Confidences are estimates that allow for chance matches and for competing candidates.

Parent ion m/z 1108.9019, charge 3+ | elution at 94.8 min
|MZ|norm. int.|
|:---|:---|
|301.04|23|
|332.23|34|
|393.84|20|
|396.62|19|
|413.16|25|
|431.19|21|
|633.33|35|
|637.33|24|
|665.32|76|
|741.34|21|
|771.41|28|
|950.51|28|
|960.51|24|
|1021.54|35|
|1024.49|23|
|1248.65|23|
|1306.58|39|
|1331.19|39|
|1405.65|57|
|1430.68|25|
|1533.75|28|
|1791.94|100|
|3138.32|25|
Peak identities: 1791.94 y16; 665.32 b6; 1405.65 b13; 1306.58 b12; 633.33 y5; 1021.54 y9; 332.23 y3; 1533.75 b14; 950.51 y8; 1430.68 b26-H2O 2+; 413.16 int PEAD; 637.33 a6; 960.51 y17 2+; 1248.65 y11
Proposed peptide: PLTTDHPEADTQVKPGEFINIAFAVWDGKK (probable)
Modifications: none
Formula: C152H230N38O46
Mass error: +0.4 ppm
Bonds covered: 9 of 29
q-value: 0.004
Taxon: Nitrospira moscoviensis
Precursor neutral mass: 3323.684 Da

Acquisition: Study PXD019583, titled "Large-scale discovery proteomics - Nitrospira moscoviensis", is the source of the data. The sample originates from Nitrospira moscoviensis. Sample conditions: run type: fraction series; strain: M-1; genome: NZ_CP011801.1; material: cells; medium: NOB mineral salts medium with nitrite; setting: membrane bioreactor, steady state; extract: soluble protein fraction, high pH reversed-phase fractionated; fraction: high pH fraction 8. The peptides result from digestion with trypsin. Measurements were performed with Q Exactive as the instrument.